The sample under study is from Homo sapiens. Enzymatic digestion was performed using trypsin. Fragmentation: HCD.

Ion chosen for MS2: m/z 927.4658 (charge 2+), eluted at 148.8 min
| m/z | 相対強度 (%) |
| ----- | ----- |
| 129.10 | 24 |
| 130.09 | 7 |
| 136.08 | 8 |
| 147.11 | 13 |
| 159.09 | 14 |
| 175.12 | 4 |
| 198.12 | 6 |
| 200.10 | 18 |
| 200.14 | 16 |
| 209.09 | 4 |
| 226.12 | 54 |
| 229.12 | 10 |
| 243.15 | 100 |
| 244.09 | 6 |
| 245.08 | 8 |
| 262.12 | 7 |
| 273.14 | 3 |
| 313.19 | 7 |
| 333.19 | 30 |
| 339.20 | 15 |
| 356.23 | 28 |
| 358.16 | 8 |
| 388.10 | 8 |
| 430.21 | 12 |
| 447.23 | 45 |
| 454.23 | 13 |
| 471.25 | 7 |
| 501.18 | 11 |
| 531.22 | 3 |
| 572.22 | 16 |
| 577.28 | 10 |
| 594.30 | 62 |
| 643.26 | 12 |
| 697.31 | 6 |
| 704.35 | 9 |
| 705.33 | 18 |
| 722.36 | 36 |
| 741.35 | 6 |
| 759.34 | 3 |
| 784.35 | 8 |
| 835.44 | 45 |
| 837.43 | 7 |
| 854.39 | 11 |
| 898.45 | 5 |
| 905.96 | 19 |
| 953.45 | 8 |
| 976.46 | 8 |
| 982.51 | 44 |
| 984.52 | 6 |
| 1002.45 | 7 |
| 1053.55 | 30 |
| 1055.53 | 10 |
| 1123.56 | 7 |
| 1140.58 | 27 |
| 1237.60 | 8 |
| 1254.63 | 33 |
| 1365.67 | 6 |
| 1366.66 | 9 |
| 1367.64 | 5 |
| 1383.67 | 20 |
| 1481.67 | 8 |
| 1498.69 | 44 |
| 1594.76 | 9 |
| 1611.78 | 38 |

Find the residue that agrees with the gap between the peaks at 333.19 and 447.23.
It works out to 114.04, which fits asparagine (N) (residue mass 114.04).

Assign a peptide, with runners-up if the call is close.
(carb)-AKLDENSAFLQFNWK
ID confidence: good
Not ruled out: AK(carb)LDENSAFLQFNWK (speculative)
The doubt is over which residue is modified.

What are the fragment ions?
129.10  y1-H2O+
130.09  y1-NH3+
147.11  y1+
159.09  imm W
226.12  b2-NH3+
229.12  int LD
243.15  b2+
244.09  int EN
245.08  int DE
262.12  int FN
333.19  y2+
339.20  b3-NH3+
356.23  b3+
358.16  int LDE
430.21  y3-NH3+
447.23  y3+
454.23  b4-NH3+
471.25  b4+
577.28  y4-NH3+
594.30  y4+
697.31  b6-NH3+
704.35  b12++
705.33  y5-NH3+
722.36  y5+
784.35  b7-NH3+
835.44  y6+
982.51  y7+
1002.45  b9-NH3+
1053.55  y8+
1123.56  y9-NH3+
1140.58  y9+
1237.60  y10-NH3+
1254.63  y10+
1365.67  y11-H2O+
1366.66  y11-H2O+ 13C
1383.67  y11+
1481.67  y12-NH3+
1498.69  y12+
1594.76  y13-NH3+
1611.78  y13+

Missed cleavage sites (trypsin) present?
1, on the C-terminal side of K2.

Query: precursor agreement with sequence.
The theoretical value, m/z 927.4627, yields a relative error of +3.4 ppm.